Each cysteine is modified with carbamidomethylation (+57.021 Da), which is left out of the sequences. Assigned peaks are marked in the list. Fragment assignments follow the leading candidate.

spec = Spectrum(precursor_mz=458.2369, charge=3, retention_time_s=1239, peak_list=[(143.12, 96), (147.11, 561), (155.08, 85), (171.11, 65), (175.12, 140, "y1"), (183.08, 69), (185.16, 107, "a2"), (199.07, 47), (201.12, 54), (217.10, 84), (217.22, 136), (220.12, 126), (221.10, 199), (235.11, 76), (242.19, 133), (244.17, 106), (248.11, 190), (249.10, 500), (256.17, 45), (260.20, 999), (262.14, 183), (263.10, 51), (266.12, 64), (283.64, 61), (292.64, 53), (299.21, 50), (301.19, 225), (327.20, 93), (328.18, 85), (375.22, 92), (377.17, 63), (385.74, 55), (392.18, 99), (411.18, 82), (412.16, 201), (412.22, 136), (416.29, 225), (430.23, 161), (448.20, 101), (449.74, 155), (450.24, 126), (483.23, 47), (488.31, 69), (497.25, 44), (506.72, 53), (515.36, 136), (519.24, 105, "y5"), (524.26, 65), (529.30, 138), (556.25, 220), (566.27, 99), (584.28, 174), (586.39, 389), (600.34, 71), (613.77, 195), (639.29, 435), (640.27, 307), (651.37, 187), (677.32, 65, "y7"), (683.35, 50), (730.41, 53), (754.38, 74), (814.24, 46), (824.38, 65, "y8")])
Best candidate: VLAQHFSAADASR (70%); something else (30%)

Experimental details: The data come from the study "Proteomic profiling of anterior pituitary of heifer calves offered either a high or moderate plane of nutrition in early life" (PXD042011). Organism(s): Bos taurus. Sample conditions: material: anterior pituitary; time: 21 weeks of age. enzyme=trypsin. For these measurements the instrument was Q Exactive HF and fragmentation was done by HCD.